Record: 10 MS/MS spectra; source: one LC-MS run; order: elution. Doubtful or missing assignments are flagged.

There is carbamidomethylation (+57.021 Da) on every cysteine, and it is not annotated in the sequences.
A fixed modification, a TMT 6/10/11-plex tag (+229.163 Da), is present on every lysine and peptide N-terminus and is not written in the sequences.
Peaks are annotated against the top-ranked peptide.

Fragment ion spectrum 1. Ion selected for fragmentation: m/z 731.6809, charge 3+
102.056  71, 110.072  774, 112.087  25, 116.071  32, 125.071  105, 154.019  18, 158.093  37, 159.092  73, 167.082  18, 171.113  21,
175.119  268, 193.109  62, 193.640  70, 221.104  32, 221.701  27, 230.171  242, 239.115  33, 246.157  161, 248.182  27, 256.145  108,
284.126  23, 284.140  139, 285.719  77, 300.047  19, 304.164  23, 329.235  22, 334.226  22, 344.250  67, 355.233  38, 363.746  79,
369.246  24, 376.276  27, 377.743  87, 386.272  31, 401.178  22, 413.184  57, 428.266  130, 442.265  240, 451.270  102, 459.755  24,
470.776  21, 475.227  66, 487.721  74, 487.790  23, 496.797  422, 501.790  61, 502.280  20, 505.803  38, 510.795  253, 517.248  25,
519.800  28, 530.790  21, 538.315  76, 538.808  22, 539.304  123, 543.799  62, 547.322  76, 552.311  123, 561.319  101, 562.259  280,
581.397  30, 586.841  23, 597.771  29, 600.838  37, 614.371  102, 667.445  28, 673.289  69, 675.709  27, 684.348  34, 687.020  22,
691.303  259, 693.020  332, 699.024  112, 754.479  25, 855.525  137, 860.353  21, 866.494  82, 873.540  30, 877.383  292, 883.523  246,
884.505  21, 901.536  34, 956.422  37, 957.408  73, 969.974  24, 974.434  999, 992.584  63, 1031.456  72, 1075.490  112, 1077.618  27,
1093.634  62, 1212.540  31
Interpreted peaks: 175.119 -> y1, 304.164 -> y2, 475.227 -> y4, 562.259 -> y5, 691.303 -> y6, 877.383 -> y7, 974.434 -> y8, 487.721 -> y8 2+, 1075.490 -> y9, 1212.540 -> y10, 386.272 -> b1, 193.640 -> b1 2+, 158.093 -> y1-NH3, 401.178 -> y3-NH3, 673.289 -> y6-H2O, 860.353 -> y7-NH3, 956.422 -> y8-H2O, 957.408 -> y8-NH3, 597.771 -> y10-H2O 2+, 581.397 -> b3-NH3, 667.445 -> b4-H3PO4, 334.226 -> b4-H3PO4 2+, 754.479 -> b5-H3PO4, 377.743 -> b5-H3PO4 2+, 883.523 -> b6-H3PO4, 442.265 -> b6-H3PO4 2+, 510.795 -> b7-H3PO4 2+, 561.319 -> b8-H3PO4 2+, 699.024 -> p-H3PO4 3+, 221.104 -> internal HT-H2O, 239.115 -> internal HT, 256.145 -> internal PW-CO, 284.140 -> internal PW, 413.184 -> internal PWE, 102.056 -> imm E, 110.072 -> imm H, 112.087 -> imm R-NH3, 159.092 -> imm W, 230.171 -> cleaved tag
Candidates: {"RVLS(+79.97)SEHTPWESGNER": "85%", "RVLSS(+79.97)EHTPWESGNER": "15%"}
The fragments leave the site open.
Species: Mus musculus

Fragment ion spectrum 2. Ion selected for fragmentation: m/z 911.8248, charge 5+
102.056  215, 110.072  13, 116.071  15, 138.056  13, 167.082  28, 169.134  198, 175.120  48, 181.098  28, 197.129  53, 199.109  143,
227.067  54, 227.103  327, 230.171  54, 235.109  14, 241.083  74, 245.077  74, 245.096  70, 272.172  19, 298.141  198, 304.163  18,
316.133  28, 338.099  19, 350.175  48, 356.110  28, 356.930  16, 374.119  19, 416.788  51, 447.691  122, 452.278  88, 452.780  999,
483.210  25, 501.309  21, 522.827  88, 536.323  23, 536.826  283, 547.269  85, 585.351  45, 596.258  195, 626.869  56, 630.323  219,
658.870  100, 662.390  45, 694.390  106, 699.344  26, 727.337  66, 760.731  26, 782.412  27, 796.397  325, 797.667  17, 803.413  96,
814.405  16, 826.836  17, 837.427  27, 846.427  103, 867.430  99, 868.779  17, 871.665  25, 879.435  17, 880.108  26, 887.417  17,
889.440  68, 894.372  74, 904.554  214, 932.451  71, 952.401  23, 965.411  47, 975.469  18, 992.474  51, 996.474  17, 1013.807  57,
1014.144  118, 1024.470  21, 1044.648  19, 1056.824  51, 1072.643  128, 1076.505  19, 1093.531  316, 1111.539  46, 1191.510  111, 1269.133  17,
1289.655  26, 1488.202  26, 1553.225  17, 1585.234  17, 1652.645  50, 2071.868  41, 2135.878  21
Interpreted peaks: 175.120 -> y1, 304.163 -> y2, 630.323 -> y5, 894.372 -> y7, 447.691 -> y7 2+, 965.411 -> y8, 483.210 -> y8 2+, 1191.510 -> y10, 596.258 -> y10 2+, 904.554 -> b4, 452.780 -> b4 2+, 501.309 -> b5 2+, 1072.643 -> b6, 536.826 -> b6 2+, 585.351 -> b7 2+, 658.870 -> b8 2+, 694.390 -> b9 2+, 803.413 -> b18 3+, 1269.133 -> b19 2+, 846.427 -> b19 3+, 889.440 -> b20 3+, 932.451 -> b21 3+, 975.469 -> b22 3+, 1013.807 -> b23 3+, 1056.824 -> b24 3+, 699.344 -> y6-H3PO4, 350.175 -> y6-H3PO4 2+, 796.397 -> y7-H3PO4, 867.430 -> y8-H3PO4, 996.474 -> y9-H3PO4, 1093.531 -> y10-H3PO4, 547.269 -> y10-H3PO4 2+, 1289.655 -> y12-H3PO4, 1044.648 -> a6, 169.134 -> internal PV-CO, 181.098 -> internal PT-H2O, 197.129 -> internal PV, 199.109 -> internal PT, 227.067 -> internal ED-H2O, 227.103 -> internal EP, 245.077 -> internal ED, 245.096 -> internal PM(+15.99), 298.141 -> internal PEA, 316.133 -> internal APM(+15.99), 356.110 -> internal EED-H2O, 374.119 -> internal EED, 102.056 -> imm E, 230.171 -> cleaved tag, 1014.144 -> b23 3+ isotope
Candidates: {"TKTDPAPM(+15.99)APPPRGEEEEEEEEDEPVPEAPS(+79.97)PTQER": "98%"}
Species: Mus musculus

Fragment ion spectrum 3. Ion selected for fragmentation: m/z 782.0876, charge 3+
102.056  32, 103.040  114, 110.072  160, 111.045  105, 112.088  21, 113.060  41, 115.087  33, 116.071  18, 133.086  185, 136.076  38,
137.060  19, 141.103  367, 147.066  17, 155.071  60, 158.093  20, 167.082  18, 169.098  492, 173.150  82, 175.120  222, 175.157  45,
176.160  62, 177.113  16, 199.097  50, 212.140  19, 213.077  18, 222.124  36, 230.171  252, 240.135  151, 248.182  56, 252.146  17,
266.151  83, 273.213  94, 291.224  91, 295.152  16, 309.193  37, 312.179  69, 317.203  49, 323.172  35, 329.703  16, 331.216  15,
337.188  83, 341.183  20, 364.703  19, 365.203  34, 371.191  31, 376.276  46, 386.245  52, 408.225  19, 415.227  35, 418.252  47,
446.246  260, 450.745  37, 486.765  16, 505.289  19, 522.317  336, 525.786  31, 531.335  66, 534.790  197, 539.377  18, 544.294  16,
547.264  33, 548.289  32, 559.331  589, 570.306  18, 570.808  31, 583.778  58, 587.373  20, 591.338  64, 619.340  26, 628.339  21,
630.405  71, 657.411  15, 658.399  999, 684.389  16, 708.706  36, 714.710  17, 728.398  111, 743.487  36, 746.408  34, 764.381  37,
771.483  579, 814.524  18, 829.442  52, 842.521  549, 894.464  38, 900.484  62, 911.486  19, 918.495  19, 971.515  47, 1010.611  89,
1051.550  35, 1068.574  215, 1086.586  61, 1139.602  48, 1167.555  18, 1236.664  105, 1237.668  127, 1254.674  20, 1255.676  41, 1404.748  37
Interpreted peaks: 175.120 -> y1, 312.179 -> y2, 522.317 -> y4, 583.778 -> y10 2+, 317.203 -> b1, 446.246 -> b2, 559.331 -> b3, 658.399 -> b4, 771.483 -> b5, 842.521 -> b6, 1010.611 -> b8, 158.093 -> y1-NH3, 295.152 -> y2-NH3, 505.289 -> y4-NH3, 591.338 -> y5-H3PO4, 728.398 -> y6-H3PO4, 364.703 -> y6-H3PO4 2+, 829.442 -> y7-H3PO4, 415.227 -> y7-H3PO4 2+, 900.484 -> y8-H3PO4, 450.745 -> y8-H3PO4 2+, 971.515 -> y9-H3PO4, 1068.574 -> y10-H3PO4, 534.790 -> y10-H3PO4 2+, 1139.602 -> y11-H3PO4, 570.306 -> y11-H3PO4 2+, 1236.664 -> y12-H3PO4, 1404.748 -> y14-H3PO4, 418.252 -> a2, 531.335 -> a3, 630.405 -> a4, 743.487 -> a5, 814.524 -> a6, 141.103 -> internal AP-CO, 169.098 -> internal AP, 240.135 -> internal APA, 266.151 -> internal PAP, 337.188 -> internal APAP, 341.183 -> internal PAAT, 408.225 -> internal PAPAA, 102.056 -> imm E, 110.072 -> imm H, 112.088 -> imm R-NH3, 230.171 -> cleaved tag, 1237.668 -> y12-H3PO4 isotope
Candidates: {"SELVLAPAPAPAATHS(+79.97)PLHR": "98%"}
Species: Mus musculus

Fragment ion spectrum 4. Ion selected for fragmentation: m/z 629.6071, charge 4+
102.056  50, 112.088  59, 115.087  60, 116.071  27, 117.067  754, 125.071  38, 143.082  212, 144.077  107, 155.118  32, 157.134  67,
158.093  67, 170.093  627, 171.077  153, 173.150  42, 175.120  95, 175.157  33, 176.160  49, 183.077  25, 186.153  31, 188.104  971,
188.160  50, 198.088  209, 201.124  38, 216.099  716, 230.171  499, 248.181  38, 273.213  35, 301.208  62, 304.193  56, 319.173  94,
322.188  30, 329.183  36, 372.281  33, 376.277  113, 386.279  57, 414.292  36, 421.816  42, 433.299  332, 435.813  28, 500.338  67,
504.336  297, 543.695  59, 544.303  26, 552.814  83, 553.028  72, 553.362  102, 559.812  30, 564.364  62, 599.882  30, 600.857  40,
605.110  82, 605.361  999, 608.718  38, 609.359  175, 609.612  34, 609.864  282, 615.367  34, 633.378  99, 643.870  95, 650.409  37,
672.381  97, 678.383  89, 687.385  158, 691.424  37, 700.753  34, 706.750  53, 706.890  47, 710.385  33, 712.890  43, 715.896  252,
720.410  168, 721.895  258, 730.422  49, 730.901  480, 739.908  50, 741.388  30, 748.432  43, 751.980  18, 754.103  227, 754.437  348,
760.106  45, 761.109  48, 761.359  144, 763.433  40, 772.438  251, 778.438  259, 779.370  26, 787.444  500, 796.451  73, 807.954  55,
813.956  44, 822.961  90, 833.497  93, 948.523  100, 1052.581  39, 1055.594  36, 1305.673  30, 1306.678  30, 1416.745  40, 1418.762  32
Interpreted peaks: 175.120 -> y1, 319.173 -> y3, 301.208 -> b1, 414.292 -> b2, 386.279 -> b3 2+, 435.813 -> b4 2+, 500.338 -> b5 2+, 564.364 -> b6 2+, 599.882 -> b7 2+, 650.409 -> b8 2+, 553.028 -> b9 3+, 158.093 -> y1-NH3, 216.099 -> y4-NH3 2+, 761.359 -> y7-H3PO4, 559.812 -> y8-H3PO4 2+, 1418.762 -> y11-H3PO4, 273.213 -> a1, 605.110 -> p-H3PO4 4+, 102.056 -> imm E, 112.088 -> imm R-NH3, 230.171 -> cleaved tag, 553.362 -> b9 3+ isotope
Candidates: {"AIKVEQATKPS(+79.97)FESGR": "80%", "AIKVEQATKPSFES(+79.97)GR": "5%"}
The fragments leave the site open.

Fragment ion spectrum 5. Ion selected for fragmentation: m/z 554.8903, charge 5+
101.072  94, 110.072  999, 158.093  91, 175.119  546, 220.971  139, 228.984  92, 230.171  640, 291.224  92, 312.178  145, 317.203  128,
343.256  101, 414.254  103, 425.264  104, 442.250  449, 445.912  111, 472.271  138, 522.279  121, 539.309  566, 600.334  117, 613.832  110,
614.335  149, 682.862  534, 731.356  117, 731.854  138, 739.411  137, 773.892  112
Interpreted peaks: 175.119 -> y1, 312.178 -> y2, 425.264 -> y3, 539.309 -> y4, 739.411 -> y6, 343.256 -> b1, 731.356 -> b10 2+, 158.093 -> y1-NH3, 522.279 -> y4-NH3, 613.832 -> b9-H3PO4 2+, 101.072 -> imm Q, 110.072 -> imm H, 230.171 -> cleaved tag, 614.335 -> b9-H3PO4 2+ isotope, 731.854 -> b10 2+ isotope
Candidates: {"ILAT(+79.97)EDRSEHLIQTDTVNLHR": "50%", "ILATEDRS(+79.97)EHLIQTDTVNLHR": "35%"}
The fragments leave the site open.
Species: Mus musculus

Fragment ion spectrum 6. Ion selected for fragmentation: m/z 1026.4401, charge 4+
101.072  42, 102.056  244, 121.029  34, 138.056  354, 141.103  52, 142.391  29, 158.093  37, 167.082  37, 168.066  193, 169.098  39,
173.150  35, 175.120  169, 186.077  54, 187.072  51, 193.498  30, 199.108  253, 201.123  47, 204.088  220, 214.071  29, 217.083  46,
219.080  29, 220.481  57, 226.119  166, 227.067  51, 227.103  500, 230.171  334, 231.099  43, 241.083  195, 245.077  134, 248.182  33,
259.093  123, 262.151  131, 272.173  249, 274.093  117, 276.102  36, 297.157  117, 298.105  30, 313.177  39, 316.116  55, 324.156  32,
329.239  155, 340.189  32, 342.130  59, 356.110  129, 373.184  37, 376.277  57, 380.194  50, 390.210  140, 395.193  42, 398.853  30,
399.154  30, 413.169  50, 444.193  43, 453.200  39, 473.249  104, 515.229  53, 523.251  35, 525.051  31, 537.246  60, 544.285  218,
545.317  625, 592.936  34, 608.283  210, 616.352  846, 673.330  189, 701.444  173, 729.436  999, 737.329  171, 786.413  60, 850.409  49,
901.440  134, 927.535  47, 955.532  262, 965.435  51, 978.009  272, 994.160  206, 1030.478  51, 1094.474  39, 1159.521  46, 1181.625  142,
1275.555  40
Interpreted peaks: 175.120 -> y1, 262.151 -> y2, 390.210 -> y3, 537.246 -> y4, 608.283 -> y5, 737.329 -> y6, 850.409 -> y7, 965.435 -> y8, 1094.474 -> y9, 329.239 -> b1, 545.317 -> b3, 616.352 -> b4, 729.436 -> b5, 955.532 -> b7, 1181.625 -> b9, 158.093 -> y1-NH3, 373.184 -> y3-NH3, 473.249 -> y4-CH4SO, 544.285 -> y5-CH4SO, 673.330 -> y6-CH4SO, 786.413 -> y7-CH4SO, 901.440 -> y8-CH4SO, 1030.478 -> y9-CH4SO, 1159.521 -> y10-CH4SO, 701.444 -> a5, 927.535 -> a7, 226.119 -> internal PAG, 276.102 -> internal GAM(+15.99), 297.157 -> internal PAGA, 298.105 -> internal EEG-H2O, 316.116 -> internal EEG, 324.156 -> internal PEP, 340.189 -> internal LPE, 395.193 -> internal PEPA, 444.193 -> internal PAGAM(+15.99), 453.200 -> internal PEPE, 515.229 -> internal PAGAM(+15.99)A, 523.251 -> internal PEPAGA, 101.072 -> imm Q, 102.056 -> imm E, 230.171 -> cleaved tag
Candidates: {"VTDALPEPEPAGAM(+15.99)AAS(+79.97)EEGEEEEDEEDLEAM(+15.99)QSR": "90%"}
Species: Mus musculus

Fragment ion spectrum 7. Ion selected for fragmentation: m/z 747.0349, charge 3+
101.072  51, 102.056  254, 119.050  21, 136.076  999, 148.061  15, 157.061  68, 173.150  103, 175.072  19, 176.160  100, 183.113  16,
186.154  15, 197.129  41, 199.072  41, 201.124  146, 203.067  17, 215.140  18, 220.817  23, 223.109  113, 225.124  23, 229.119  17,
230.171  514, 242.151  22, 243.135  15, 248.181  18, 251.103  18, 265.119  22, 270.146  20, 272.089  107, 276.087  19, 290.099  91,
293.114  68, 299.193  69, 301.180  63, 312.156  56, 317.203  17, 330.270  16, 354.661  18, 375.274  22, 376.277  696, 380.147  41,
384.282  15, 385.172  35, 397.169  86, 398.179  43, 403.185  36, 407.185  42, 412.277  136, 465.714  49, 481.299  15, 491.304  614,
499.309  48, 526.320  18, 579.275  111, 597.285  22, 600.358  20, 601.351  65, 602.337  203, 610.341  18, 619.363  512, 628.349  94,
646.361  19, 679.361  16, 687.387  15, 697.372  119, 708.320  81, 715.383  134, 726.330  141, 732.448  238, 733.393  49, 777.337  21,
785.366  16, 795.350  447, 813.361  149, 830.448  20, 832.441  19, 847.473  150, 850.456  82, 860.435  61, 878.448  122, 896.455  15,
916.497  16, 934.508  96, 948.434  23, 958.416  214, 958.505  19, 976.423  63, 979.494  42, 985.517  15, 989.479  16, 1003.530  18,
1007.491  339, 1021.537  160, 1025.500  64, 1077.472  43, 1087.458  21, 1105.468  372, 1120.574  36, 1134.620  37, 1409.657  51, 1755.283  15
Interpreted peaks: 376.277 -> y1, 491.304 -> y2, 619.363 -> y3, 732.448 -> y4, 847.473 -> y5, 934.508 -> y6, 1021.537 -> y7, 1134.620 -> y8, 397.169 -> b1, 597.285 -> b3, 726.330 -> b4, 813.361 -> b5, 976.423 -> b6, 1105.468 -> b7, 601.351 -> y3-H2O, 602.337 -> y3-NH3, 301.180 -> y3-H2O 2+, 830.448 -> y5-NH3, 916.497 -> y6-H2O, 1003.530 -> y7-H2O, 412.277 -> b2-H3PO4, 499.309 -> b3-H3PO4, 579.275 -> b3-H2O, 628.349 -> b4-H3PO4, 708.320 -> b4-H2O, 715.383 -> b5-H3PO4, 795.350 -> b5-H2O, 878.448 -> b6-H3PO4, 958.416 -> b6-H2O, 1007.491 -> b7-H3PO4, 1087.458 -> b7-H2O, 1120.574 -> b8-H3PO4, 1409.657 -> b11-H3PO4, 785.366 -> a5, 948.434 -> a6, 1077.472 -> a7, 157.061 -> internal SS-H2O, 175.072 -> internal SS, 183.113 -> internal LS-H2O, 201.124 -> internal LS, 203.067 -> internal SD, 215.140 -> internal EL-CO, 223.109 -> internal SY-CO, 225.124 -> internal EL-H2O, 229.119 -> internal DL, 242.151 -> internal LQ, 243.135 -> internal EL, 251.103 -> internal SY, 265.119 -> internal YE-CO, 272.089 -> internal SSD-H2O, 290.099 -> internal SSD, 293.114 -> internal YE, 380.147 -> internal ESY, 403.185 -> internal LSSD, 101.072 -> imm Q, 102.056 -> imm E, 136.076 -> imm Y, 230.171 -> cleaved tag
Candidates: {"S(+79.97)LSESYELSSDLQDK": "98%"}
Species: Mus musculus

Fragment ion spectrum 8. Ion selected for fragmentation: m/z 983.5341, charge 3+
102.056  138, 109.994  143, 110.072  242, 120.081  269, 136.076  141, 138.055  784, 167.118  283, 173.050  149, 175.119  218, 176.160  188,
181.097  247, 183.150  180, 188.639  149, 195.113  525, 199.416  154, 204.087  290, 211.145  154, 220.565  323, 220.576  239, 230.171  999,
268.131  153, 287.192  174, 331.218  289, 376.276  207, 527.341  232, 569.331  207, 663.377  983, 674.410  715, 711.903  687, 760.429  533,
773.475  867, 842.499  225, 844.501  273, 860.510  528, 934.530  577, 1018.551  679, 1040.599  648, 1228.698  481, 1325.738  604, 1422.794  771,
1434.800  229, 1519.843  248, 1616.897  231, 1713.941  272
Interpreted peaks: 175.119 -> y1, 1018.551 -> y10, 1228.698 -> y12, 1325.738 -> y13, 663.377 -> y13 2+, 1422.794 -> y14, 711.903 -> y14 2+, 1519.843 -> y15, 760.429 -> y15 2+, 1616.897 -> y16, 1713.941 -> y17, 331.218 -> b1, 527.341 -> b3, 674.410 -> b4, 773.475 -> b5, 860.510 -> b6, 842.499 -> b6-H2O, 1040.599 -> b8-H3PO4, 167.118 -> internal PP-CO, 183.150 -> internal PL-CO, 195.113 -> internal PP, 211.145 -> internal PL, 120.081 -> imm F, 230.171 -> cleaved tag
Candidates: {"TPVFVSPT(+79.97)PPPPPPPLPSALSTSSLR": "95%"}
Species: Mus musculus

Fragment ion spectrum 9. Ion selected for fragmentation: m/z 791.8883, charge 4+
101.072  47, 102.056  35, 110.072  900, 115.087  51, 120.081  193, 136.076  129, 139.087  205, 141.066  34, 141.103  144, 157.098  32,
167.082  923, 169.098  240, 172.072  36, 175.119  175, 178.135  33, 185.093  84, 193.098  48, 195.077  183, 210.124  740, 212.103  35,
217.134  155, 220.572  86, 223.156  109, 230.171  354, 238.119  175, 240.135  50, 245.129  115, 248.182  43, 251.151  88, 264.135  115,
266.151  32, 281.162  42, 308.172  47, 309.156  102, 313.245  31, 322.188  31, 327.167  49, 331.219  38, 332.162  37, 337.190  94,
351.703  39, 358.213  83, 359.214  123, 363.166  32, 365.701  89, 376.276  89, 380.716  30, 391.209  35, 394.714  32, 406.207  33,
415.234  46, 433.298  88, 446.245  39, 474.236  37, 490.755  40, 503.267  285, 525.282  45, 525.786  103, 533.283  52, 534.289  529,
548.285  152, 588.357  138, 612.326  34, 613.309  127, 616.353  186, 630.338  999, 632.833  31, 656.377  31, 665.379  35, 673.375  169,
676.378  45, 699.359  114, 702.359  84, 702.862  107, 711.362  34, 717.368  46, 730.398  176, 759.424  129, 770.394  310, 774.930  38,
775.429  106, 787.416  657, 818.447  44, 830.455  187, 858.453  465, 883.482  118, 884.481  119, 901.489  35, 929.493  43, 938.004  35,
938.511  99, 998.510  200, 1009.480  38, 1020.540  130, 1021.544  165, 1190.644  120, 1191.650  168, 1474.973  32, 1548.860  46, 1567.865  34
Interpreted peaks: 175.119 -> y1, 322.188 -> y2, 533.283 -> y4, 630.338 -> y5, 359.214 -> b1, 446.245 -> b2, 503.267 -> b3, 616.353 -> b4, 673.375 -> b5, 730.398 -> b6, 787.416 -> b7, 858.453 -> b8, 929.493 -> b9, 613.309 -> y5-NH3, 699.359 -> y6-H3PO4, 770.394 -> y7-H3PO4, 883.482 -> y8-H3PO4, 1020.540 -> y9-H3PO4, 1190.644 -> y11-H3PO4, 998.510 -> b10-H3PO4, 331.219 -> a1, 588.357 -> a4, 759.424 -> a7, 830.455 -> a8, 141.103 -> internal PA-CO, 157.098 -> internal SP-CO, 167.082 -> internal SP-H2O, 169.098 -> internal PA, 172.072 -> internal GGG, 185.093 -> internal SP, 212.103 -> internal PN, 217.134 -> internal PF-CO, 223.156 -> internal LH-CO, 240.135 -> internal PAA, 245.129 -> internal PF, 251.151 -> internal LH, 266.151 -> internal PPA, 308.172 -> internal GLH, 309.156 -> internal PPN, 327.167 -> internal PAAS, 332.162 -> internal SPF, 337.190 -> internal PPAA, 358.213 -> internal PFL, 415.234 -> internal PFLG, 665.379 -> internal PFLGLH, 102.056 -> imm E, 110.072 -> imm H, 120.081 -> imm F, 230.171 -> cleaved tag, 884.481 -> y8-H3PO4 isotope, 1021.544 -> y9-H3PO4 isotope, 1191.650 -> y11-H3PO4 isotope
Candidates: {"ESGLGGGAAS(+79.97)PPAASPFLGLHIAS(+79.97)PPNFR": "85%", "ESGLGGGAASPPAAS(+79.97)PFLGLHIAS(+79.97)PPNFR": "15%"}
The fragments leave the site open.
Species: Mus musculus

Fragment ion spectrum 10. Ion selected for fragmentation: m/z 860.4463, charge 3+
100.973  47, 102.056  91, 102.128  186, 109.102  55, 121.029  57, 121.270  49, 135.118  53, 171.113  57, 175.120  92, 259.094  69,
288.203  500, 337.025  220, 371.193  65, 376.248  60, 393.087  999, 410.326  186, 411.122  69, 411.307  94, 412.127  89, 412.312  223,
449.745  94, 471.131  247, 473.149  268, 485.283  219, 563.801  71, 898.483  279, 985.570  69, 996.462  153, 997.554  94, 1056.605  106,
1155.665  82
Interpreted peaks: 175.120 -> y1, 288.203 -> y2, 985.570 -> y9, 1056.605 -> y10, 1155.665 -> y11, 996.462 -> b7, 898.483 -> b7-H3PO4, 997.554 -> b8-H3PO4, 371.193 -> internal EAVA, 102.056 -> imm E
Candidates: {"VLNT(+79.97)GSDVEEAVADALLLGDIR": "45%", "VLNTGS(+79.97)DVEEAVADALLLGDIR": "40%"}
The fragments leave the site open.
Species: Mus musculus

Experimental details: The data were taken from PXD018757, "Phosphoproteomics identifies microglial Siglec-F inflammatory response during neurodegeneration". The sample material stems from Mus musculus. Conditions of this sample: method: TMT labelled, phosphopeptide enrichment, LC-MS/MS. Protease: trypsin. These are HCD spectra.